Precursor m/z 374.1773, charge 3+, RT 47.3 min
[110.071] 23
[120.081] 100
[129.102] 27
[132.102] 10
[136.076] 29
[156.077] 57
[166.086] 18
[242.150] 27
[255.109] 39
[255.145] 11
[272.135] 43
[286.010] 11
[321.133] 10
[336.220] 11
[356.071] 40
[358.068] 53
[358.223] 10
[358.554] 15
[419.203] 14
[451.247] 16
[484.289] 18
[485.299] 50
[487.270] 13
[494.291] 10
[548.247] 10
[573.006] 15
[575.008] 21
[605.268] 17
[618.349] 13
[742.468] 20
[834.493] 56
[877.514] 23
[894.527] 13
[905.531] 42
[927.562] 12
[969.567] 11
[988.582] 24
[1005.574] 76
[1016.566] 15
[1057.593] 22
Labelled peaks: 156.08 y1 +H; 255.15 y2 +V; 272.14 b2 +DR; 419.20 b3 +F; 548.25 b4 +E; 605.27 b5 +G; 255.11 b2-NH3; 110.07 immonium H; 120.08 immonium F
Proposed peptide: DRFEGNFVH
Certainty: very strong, 99%
Lower-ranked matches: none close
Mods: none
Calculated mass: 1119.5098 Da
Bonds covered: 6 of 8
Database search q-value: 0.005
Source protein: Histone-lysine N-methyltransferase SETD7 (SETD7, Q8WTS6)
Residues: 34-42
Taxon: Homo sapiens
Neutral mass: 1119.510 Da
Residues whose order the peaks leave open: D1-R2, N6-F7

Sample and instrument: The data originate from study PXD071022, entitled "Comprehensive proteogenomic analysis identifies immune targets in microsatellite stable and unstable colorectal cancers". Origin (species): Homo sapiens. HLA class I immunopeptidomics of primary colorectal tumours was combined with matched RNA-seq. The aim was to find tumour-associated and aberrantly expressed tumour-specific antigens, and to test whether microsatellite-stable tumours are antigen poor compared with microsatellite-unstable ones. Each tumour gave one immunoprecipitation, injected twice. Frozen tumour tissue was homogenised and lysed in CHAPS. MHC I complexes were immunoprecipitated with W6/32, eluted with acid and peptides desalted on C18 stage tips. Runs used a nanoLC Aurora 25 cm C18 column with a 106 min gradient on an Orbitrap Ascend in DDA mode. Experimental condition: material: primary tumor tissue (colon); clinical group: colorectal adenocarcinoma; extract: HLA class I peptides (W6/32 immunoprecipitation). Enzyme field: none; sample not digested. Instrument = Orbitrap Ascend.